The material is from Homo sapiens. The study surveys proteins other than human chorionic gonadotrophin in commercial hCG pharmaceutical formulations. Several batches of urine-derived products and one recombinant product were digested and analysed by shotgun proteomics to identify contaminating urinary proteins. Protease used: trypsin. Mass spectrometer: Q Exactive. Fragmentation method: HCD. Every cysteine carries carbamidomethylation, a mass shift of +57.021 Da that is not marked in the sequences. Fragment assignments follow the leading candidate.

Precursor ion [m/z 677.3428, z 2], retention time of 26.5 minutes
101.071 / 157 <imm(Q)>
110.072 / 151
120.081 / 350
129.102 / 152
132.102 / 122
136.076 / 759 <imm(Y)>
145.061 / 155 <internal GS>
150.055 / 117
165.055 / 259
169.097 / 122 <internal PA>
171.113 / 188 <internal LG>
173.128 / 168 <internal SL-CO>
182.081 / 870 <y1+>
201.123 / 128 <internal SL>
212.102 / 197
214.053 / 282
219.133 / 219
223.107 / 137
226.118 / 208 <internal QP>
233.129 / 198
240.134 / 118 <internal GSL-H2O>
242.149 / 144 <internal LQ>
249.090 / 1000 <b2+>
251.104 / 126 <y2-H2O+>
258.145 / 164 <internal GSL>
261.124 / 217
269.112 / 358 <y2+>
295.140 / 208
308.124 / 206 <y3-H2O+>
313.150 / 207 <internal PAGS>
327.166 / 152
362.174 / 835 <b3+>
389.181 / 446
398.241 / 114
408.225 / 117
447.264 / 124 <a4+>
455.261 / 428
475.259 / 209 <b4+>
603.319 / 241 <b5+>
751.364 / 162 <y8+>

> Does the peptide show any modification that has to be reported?
Yes, the following: oxidation on M2.

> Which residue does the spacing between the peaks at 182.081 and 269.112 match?
A gap of 87.031 fits serine (S), residue mass 87.032.

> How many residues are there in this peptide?
Peptide length = 13 residues.

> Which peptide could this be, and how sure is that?
#1 TM(ox)LLQPAGSLGSY - very high

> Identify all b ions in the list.
b2, b3, b4 and b5.

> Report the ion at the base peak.
m/z 249.090 = b2+; the first 2 residues (TM), charge 1+.

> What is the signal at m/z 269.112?
m/z 269.112 represents y2+, namely the last 2 residues (SY), charge 1+.

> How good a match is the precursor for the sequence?
Referenced to the computed m/z of 677.3396, the error is +4.8 ppm.